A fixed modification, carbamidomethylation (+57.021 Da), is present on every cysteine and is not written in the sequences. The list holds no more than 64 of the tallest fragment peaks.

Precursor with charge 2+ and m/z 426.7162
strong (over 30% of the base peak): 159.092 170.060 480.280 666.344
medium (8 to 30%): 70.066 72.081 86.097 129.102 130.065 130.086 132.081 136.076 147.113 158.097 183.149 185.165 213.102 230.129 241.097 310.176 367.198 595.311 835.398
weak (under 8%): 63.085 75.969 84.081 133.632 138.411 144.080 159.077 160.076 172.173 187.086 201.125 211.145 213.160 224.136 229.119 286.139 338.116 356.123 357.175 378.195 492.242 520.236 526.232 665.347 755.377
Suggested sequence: WADLGYK
Probability: 0.99
Alternatives: none
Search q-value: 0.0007; Residues the ladder does not order: none
Ions assigned: 84.081 [imm(K-NH3)], 86.097 [imm(L/I)], 129.102 [y1-H2O], 130.086 [y1-NH3], 136.076 [imm(Y)], 147.113 [y1], 159.092 [imm(W)], 201.125 [internal DL-CO], 229.119 [internal DL], 230.129 [a2], 286.139 [internal DLG], 310.176 [y2], 357.175 [internal ADLG], 367.198 [y3], 480.280 [y4], 595.311 [y5], 666.344 [y6]

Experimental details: Organism of origin: Verticillium dahliae JR2. Proteolytic enzyme: trypsin. Measured on Q Exactive HF. The software merged each recognised isotope cluster into one peak at charge 1.